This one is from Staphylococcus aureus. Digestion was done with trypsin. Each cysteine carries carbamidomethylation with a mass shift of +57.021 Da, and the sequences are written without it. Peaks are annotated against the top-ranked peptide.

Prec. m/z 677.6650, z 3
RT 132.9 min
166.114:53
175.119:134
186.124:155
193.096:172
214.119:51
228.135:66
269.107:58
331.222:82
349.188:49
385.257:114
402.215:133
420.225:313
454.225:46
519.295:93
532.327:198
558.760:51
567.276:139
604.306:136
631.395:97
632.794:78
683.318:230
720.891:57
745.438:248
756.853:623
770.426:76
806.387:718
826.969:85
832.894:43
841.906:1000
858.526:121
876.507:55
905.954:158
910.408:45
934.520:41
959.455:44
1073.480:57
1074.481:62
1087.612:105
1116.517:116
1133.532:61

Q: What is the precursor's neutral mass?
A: Result 2029.973 Da; calc: (m/z − 1.00728) × 3.

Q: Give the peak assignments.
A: y1 +R = 175.119, y2 +R = 331.222, y2++ = 166.114, y7++ = 454.225, y9 +PE = 1133.532, y9++ = 567.276, y10++ +M = 632.794, y11++ +T = 683.318, y12++ +F = 756.853, y14++ +AV = 841.906, y15++ +K = 905.954, y15+++ = 604.306, b3 +GYK = 349.188, b4 +A = 420.225, b5 +V = 519.295, y9-NH3 = 1116.517, y9-NH3++ = 558.760, y14-H2O++ = 832.894, b4-H2O = 402.215, a2 = 193.096

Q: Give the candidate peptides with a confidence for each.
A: GYKAVFTMPETMSQERR
Match probability: 98%